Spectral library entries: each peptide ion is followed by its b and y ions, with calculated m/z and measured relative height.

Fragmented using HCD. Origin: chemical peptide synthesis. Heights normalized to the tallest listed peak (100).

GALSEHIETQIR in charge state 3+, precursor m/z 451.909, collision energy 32
129.066 | 24 b2+
175.119 | 13 y1+
242.150 | 3 b3+
288.203 | 5 y2+
416.262 | 7 y3+
448.751 | 100 y7++
513.272 | 11 y8++
517.309 | 32 y4+
556.788 | 76 y9++
613.330 | 42 y10++
646.352 | 86 y5+
759.436 | 70 y6+
896.495 | 15 y7+
938.458 | 2 b9+
1025.537 | 3 y8+
1112.569 | 1 y9+

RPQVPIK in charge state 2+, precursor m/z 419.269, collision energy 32
147.113 | 36 y1+
241.148 | 9 b4++
254.161 | 4 b2+
260.197 | 3 y2+
289.674 | 10 b5++
357.250 | 12 y3+
382.220 | 19 b3+
481.288 | 100 b4+
578.341 | 2 b5+
681.429 | 3 y6+
691.425 | 33 b6+

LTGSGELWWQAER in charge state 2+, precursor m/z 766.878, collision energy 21
175.119 | 15 y1+
215.139 | 28 b2+
272.160 | 2 b3+
304.162 | 16 y2+
359.193 | 12 b4+
375.199 | 33 y3+
416.214 | 5 b5+
503.257 | 43 y4+
545.257 | 24 b6+
587.786 | 2 y9++
631.302 | 5 y10++
658.341 | 29 b7+
659.812 | 54 y11++
689.337 | 100 y5+
710.336 | 39 y12++
844.420 | 30 b8+
875.416 | 90 y6+
988.500 | 42 y7+
1030.499 | 10 b9+
1117.542 | 11 y8+
1158.558 | 8 b10+
1174.564 | 21 y9+
1229.595 | 4 b11+
1261.596 | 9 y10+
1318.617 | 34 y11+
1358.638 | 5 b12+
1419.665 | 3 y12+

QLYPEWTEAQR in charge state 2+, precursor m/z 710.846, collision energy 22
175.119 | 3 y1+
242.150 | 46 b2+
303.178 | 2 y2+
374.215 | 5 y3+
405.213 | 59 b3+
503.257 | 7 y4+
508.743 | 96 y8++
590.275 | 42 y9++
604.305 | 19 y5+
631.309 | 1 b5+
790.384 | 14 y6+
817.388 | 1 b6+
919.427 | 4 y7+
1016.480 | 100 y8+
1179.543 | 26 y9+

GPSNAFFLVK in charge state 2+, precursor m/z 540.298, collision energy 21
147.113 | 100 y1+
155.081 | 83 b2+
242.114 | 52 b3+
246.181 | 51 y2+
356.156 | 29 b4+
359.265 | 35 y3+
419.745 | 1 y7++
427.194 | 30 b5+
463.261 | 17 y8++
506.334 | 51 y4+
511.787 | 90 y9++
574.262 | 11 b6+
653.402 | 95 y5+
721.330 | 6 b7+
724.439 | 60 y6+
834.414 | 11 b8+
838.482 | 47 y7+
925.514 | 99 y8+
933.483 | 24 b9+

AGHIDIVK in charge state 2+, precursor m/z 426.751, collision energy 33
129.066 | 4 b2+
147.113 | 75 y1+
246.181 | 24 y2+
247.622 | 4 b5++
266.125 | 62 b3+
359.265 | 12 y3+
362.721 | 40 y6++
379.209 | 16 b4+
391.232 | 26 y7++
474.292 | 17 y4+
494.236 | 100 b5+
587.376 | 34 y5+
607.320 | 42 b6+
706.388 | 6 b7+
724.435 | 5 y6+
781.457 | 3 y7+

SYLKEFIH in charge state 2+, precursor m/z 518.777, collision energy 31
156.077 | 100 y1+
251.103 | 48 b2+
269.161 | 15 y2+
337.187 | 8 y5++
364.187 | 6 b3+
393.729 | 18 y6++
416.229 | 10 y3+
475.261 | 11 y7++
545.272 | 27 y4+
621.324 | 9 b5+
673.367 | 47 y5+
768.393 | 14 b6+
786.451 | 43 y6+
881.477 | 8 b7+

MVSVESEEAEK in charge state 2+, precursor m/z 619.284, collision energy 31
147.113 | 4 y1+
231.116 | 28 b2+
276.155 | 3 y2+
318.148 | 11 b3+
347.193 | 7 y3+
476.235 | 7 y4+
605.278 | 4 y5+
692.310 | 16 y6+
821.352 | 34 y7+
920.421 | 15 y8+
1007.453 | 100 y9+
1106.521 | 10 y10+

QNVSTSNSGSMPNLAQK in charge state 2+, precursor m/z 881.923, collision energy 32
147.113 | 13 y1+
243.109 | 56 b2+
275.171 | 15 y2+
342.177 | 29 b3+
346.208 | 28 y3+
429.209 | 6 b4+
459.293 | 11 y4+
573.336 | 4 y5+
617.289 | 3 b6+
670.388 | 100 y6+
888.461 | 8 y8+
945.482 | 23 y9+
1032.514 | 29 y10+
1146.557 | 19 y11+
1233.589 | 29 y12+
1334.637 | 16 y13+
1421.669 | 29 y14+
1520.737 | 6 y15+

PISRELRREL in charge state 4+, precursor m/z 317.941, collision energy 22
287.177 | 6 y4++
292.164 | 3 b5++
343.719 | 15 y5++
353.540 | 47 y8+++
391.235 | 100 y9+++

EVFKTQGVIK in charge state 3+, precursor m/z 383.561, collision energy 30
147.113 | 56 y1+
180.136 | 2 y3++
229.118 | 4 b2+
260.197 | 42 y2+
359.265 | 6 y3+
387.248 | 40 y7++
416.287 | 42 y4+
460.782 | 33 y8++
544.345 | 12 y5+
645.393 | 100 y6+
773.488 | 11 y7+

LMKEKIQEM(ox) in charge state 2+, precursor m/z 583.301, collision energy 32
166.053 | 100 y1+
245.132 | 9 b2+
295.096 | 14 y2+
373.227 | 3 b3+
423.154 | 9 y3+
461.239 | 45 y7++
500.778 | 5 b8++
502.269 | 9 b4+
526.759 | 26 y8++
536.238 | 4 y4+
630.364 | 8 b5+
664.333 | 12 y5+
743.448 | 8 b6+
793.376 | 35 y6+
871.507 | 11 b7+
921.471 | 56 y7+
1000.550 | 12 b8+
1052.511 | 10 y8+

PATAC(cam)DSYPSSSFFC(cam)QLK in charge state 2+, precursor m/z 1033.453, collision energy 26
169.097 | 3 b2+
270.145 | 10 b3+
341.182 | 4 b4+
501.213 | 4 b5+
548.286 | 9 y4+
616.240 | 18 b6+
695.354 | 3 y5+
703.272 | 4 b7+
842.423 | 3 y6+
866.335 | 27 b8+
929.455 | 4 y7+
949.408 | 4 y16++
1016.487 | 3 y8+
1103.519 | 3 y9+
1200.572 | 100 y10+
1363.635 | 11 y11+
1450.667 | 12 y12+
1565.694 | 8 y13+
1725.725 | 3 y14+

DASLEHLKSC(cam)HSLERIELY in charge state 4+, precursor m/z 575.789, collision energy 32
182.081 | 38 y1+
187.071 | 35 b2+
274.103 | 6 b3+
295.165 | 8 y2+
580.309 | 10 y9++
595.642 | 17 y14+++
626.316 | 3 b16+++
638.656 | 16 y15+++
639.798 | 1 b11++
660.324 | 2 y10++
669.330 | 9 b17+++
676.351 | 19 y16+++
693.393 | 5 y5+
703.840 | 7 y11++
705.362 | 100 y17+++
707.025 | 5 b18+++
729.041 | 10 y18+++
767.888 | 12 y12++
822.436 | 7 y6+
824.430 | 12 y13++
892.959 | 13 y14++
935.520 | 10 y7+
957.481 | 9 y15++
1003.492 | 3 b17++
1022.552 | 15 y8+